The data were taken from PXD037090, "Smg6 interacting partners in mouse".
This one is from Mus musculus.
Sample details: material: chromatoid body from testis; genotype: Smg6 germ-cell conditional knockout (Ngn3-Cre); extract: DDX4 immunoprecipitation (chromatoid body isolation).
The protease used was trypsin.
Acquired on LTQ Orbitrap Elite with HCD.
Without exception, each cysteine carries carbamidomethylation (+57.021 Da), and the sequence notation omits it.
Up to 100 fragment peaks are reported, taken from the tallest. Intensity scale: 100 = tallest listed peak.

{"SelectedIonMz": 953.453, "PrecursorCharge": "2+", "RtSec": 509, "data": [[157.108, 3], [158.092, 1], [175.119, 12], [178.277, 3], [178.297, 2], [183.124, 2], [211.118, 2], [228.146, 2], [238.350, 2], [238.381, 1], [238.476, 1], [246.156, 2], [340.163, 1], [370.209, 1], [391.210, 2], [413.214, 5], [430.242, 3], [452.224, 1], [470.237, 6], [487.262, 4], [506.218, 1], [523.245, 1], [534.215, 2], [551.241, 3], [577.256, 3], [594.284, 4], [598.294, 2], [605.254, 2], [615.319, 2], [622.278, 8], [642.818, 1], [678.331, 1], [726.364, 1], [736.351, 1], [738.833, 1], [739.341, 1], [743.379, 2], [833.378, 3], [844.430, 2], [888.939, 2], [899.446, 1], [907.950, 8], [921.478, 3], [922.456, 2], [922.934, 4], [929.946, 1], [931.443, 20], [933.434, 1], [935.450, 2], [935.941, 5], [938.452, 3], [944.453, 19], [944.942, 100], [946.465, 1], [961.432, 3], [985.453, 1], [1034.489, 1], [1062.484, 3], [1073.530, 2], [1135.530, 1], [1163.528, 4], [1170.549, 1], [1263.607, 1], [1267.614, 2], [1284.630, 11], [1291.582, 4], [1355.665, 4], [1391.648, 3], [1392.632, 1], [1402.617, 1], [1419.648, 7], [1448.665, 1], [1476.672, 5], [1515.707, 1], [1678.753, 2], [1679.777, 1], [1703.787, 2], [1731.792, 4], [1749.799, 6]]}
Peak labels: 175.12: y1; 246.16: y2; 430.24: y4; 487.26: y5; 615.32: y6; 743.38: y7; 844.43: y8; 1073.53: y10; 594.28: y11^2; 1284.63: y12; 642.82: y12^2; 1355.67: y13; 678.33: y13^2; 1515.71: y14; 1678.75: y15; 1749.80: y16; 228.15: b2; 391.21: b3; 551.24: b4; 622.28: b5; 833.38: b7; 961.43: b8; 1062.48: b9; 1163.53: b10; 1291.58: b11; 1419.65: b12; 1476.67: b13; 738.83: b13^2; 1731.79: b16; 157.11: y1-18; 158.09: y1-17; 413.21: y4-17; 470.24: y5-17; 598.29: y6-17; 726.36: y7-17; 1170.55: y11-17; 1267.61: y12-17; 211.12: b2-17; 534.22: b4-17; 605.25: b5-17; 1402.62: b12-17; 523.25: a4; 933.43: a8; 1034.49: a9; 1135.53: a10; 1391.65: a12; 1448.67: a13; 1703.79: a16; 944.45: prec-18^2; 944.94: prec-17^2; 340.16: PNQ internal; 739.34: b13^2+i
Interpretation: RAYCAPNQTTQQGPSAR
Certainty: confident, 99%
Elemental formula: C77H124N28O27S
Calculated monoisotopic mass: 1904.8911 Da
Intensity explained: 78%
Bond coverage: 15 of 16
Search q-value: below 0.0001
Protein match: Polyadenylate-binding protein (Pabpc6, Q9D4E6)
Residues: 430-446
Precursor neutral mass: 1904.891 Da
Order taken from the database: P14-S15